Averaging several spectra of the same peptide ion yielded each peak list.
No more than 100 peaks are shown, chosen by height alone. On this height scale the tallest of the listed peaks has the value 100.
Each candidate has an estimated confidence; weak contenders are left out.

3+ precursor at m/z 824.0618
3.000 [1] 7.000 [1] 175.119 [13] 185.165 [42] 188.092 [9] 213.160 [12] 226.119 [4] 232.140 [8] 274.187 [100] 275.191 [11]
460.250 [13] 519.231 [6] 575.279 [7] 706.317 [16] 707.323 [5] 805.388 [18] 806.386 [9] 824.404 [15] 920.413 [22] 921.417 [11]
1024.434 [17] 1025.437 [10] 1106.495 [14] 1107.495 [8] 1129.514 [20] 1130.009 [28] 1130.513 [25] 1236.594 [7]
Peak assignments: 175.119 [y1 +R], 274.187 [y2 +V], 460.250 [y4 +AD], 575.279 [y5 +D], 706.317 [y6 +M], 805.388 [y7 +V], 920.413 [y8 +D], 1106.495 [y9 +W], 1129.514 [y18^2], 213.160 [b2 +VL], 1236.594 [b10], 185.165 [a2], 275.191 [y2+i], 707.323 [y6+i], 806.386 [y7+i], 921.417 [y8+i], 1107.495 [y9+i], 1130.009 [y18^2+i], 1130.513 [y18^2+2i]
Match: VLPYDRFETDKWDVMDADVR (99%)
Formula: C110H164N28O35S; Calculated monoisotopic mass: 2469.1635 Da; Bonds covered: 10 of 19; Organism: Escherichia coli

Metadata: The sample is from Escherichia coli. The peptide ions were fragmented by HCD.